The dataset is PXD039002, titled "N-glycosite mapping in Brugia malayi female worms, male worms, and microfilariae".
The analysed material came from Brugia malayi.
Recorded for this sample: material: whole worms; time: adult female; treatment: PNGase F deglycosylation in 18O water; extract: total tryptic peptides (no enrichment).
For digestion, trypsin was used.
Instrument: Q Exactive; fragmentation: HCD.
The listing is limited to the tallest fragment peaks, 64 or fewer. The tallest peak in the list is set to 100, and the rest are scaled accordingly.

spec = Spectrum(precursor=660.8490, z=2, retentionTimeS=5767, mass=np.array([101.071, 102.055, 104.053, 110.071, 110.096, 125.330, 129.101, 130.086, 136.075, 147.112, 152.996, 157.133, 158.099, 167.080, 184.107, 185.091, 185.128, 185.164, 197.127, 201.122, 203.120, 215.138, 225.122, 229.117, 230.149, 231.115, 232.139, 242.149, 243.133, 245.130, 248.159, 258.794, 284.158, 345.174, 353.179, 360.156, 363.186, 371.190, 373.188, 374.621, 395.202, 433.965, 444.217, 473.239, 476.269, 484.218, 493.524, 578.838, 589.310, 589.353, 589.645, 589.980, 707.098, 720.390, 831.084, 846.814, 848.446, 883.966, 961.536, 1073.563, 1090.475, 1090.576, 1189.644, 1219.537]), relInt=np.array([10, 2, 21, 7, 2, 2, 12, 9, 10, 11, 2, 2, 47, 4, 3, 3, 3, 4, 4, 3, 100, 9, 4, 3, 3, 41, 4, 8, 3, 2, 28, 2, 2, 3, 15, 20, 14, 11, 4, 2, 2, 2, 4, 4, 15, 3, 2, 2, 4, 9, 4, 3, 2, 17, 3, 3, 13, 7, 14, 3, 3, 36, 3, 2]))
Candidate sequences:
- MVELQMLLDTK	secure, 99%
Modifications: none
Elemental formula: C57H101N13O18S2
Calculated monoisotopic mass: 1319.6829 Da
Error: +0.4 ppm
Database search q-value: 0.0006
Observed mass: 1319.683 Da
Specificity: one end was not made by the enzyme
Order not fixed by the main ion series: none
Fragment ions: y1 +K 147.112, y2 +T 248.159, y3 +D 363.186, y4 +L 476.269, y5 +L 589.353, y6 +M 720.390, y7 +Q 848.446, y8 +L 961.536, y9 +E 1090.576, y10 +V 1189.644, b2 +MV 231.115, b3 +E 360.156, b4 +L 473.239, y1-H2O 129.101, y1-NH3 130.086, y2-H2O 230.149, y3-H2O 345.174, a2 203.120, int(VE-CO) 201.122, int(EL-CO) 215.138, int(EL-H2O) 225.122, int(VE) 229.117, int(LQ) 242.149, int(EL) 243.133, int(ML) 245.130, int(ELQ-H2O) 353.179, int(ELQ) 371.190, int(LQM) 373.188, immonium Q 101.071, immonium E 102.055, immonium M 104.053